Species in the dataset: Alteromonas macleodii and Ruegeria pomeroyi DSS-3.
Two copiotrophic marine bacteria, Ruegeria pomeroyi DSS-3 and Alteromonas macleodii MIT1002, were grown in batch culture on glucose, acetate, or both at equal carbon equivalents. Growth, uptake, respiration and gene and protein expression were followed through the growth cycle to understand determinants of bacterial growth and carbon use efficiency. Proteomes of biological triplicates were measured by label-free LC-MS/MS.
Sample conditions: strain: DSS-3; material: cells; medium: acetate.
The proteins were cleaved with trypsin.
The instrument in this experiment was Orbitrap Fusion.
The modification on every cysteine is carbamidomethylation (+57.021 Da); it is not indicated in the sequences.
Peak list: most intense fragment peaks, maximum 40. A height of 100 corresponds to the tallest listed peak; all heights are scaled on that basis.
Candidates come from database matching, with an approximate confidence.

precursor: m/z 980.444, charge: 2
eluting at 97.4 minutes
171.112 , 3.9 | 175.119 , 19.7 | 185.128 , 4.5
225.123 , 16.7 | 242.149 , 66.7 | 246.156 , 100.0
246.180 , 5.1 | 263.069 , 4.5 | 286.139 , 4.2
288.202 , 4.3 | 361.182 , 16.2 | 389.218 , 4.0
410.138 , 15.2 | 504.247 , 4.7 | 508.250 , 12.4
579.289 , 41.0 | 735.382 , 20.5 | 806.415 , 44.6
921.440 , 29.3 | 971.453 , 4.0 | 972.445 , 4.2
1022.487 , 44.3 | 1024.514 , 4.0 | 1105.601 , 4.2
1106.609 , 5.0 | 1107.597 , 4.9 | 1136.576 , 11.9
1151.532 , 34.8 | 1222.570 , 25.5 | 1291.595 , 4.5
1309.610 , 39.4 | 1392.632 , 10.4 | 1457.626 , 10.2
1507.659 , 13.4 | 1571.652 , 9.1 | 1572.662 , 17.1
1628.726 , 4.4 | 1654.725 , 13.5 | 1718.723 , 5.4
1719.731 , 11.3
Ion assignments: y1 (175.119), y2 (246.156), y3 (361.182), y4 (508.250), y5 (579.289), y7 (735.382), y8 (806.415), y9 (921.440), y10 (1022.487), y11 (1151.532), y12 (1222.570), y13 (1309.610), y15 (1571.652), y16 (1718.723), b2 (242.149), b3 (389.218), b4 (504.247), y13-H2O (1291.595), y14-CH4SO (1392.632), y15-CH4SO (1507.659), y16-CH4SO (1654.725), b2-NH3 (225.123), internal VA (171.112), internal DM[Oxidation] (263.069), internal FDM[Oxidation] (410.138), y15 13C (1572.662)
Proposed peptide: LQFDM[Oxidation]SAETDAGVAFDAR, 0.99
Modified residues: oxidation on M5
Share of listed intensity explained: 88%
Cleavages seen: 15 of 17
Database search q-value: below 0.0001
Protein match: Outer membrane porin (SPO3430, Q5LMY2)
Neutral mass: 1958.873 Da
Residues the ladder does not order: L1-Q2, G12-V13